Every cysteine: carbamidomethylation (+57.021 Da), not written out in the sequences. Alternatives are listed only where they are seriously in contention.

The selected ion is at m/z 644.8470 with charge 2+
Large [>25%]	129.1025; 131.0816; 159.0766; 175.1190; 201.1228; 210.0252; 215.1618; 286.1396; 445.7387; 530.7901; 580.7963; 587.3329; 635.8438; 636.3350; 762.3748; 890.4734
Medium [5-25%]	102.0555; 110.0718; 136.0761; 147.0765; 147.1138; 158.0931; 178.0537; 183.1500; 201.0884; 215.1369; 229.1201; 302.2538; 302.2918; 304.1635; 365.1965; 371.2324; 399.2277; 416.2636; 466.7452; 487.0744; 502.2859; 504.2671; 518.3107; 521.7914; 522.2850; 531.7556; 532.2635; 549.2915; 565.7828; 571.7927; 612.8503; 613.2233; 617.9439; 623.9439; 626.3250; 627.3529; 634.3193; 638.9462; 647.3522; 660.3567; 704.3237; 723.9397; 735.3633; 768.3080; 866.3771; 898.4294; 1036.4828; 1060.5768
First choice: DIGLKDESQRK
Reliability: almost certain, 99%
Modified residues: none
Formula: C53H93N17O20
Theoretical neutral mass: 1287.6783 Da
Precursor mass error: +0.9 ppm
Share of listed intensity explained: 49%
Cleavages seen: 8 of 10
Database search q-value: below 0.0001
From protein: Nucleolar GTP-binding protein 1 (Nog1, D7FIR4)
Location: 618-628
Taxon: Ectocarpus siliculosus
Peak assignments: 102.0555 E immonium, 129.1025 y1-H2O, 147.1138 y1, 201.1228 a2, 229.1201 b2, 286.1396 b3, 371.2324 a4, 399.2277 b4, 445.7387 y7²⁺, 502.2859 y8²⁺, 518.3107 y4, 521.7914 y9-H2O²⁺, 522.2850 y9-NH3²⁺, 530.7901 y9²⁺, 571.7927 b10²⁺, 587.3329 y10²⁺, 635.8438 parent-H2O²⁺, 636.3350 parent-NH3²⁺, 647.3522 y5, 762.3748 y6, 890.4734 y7, 1060.5768 y9

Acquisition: The sample under study is from Ectocarpus siliculosus. The sample: strain: Ec32; material: histones from isolated nuclei; extract: acid-extracted histones, SDS-PAGE gel band, protease digest. Digestion was done with trypsin. Instrument: Q Exactive HF-X (fragmentation by HCD).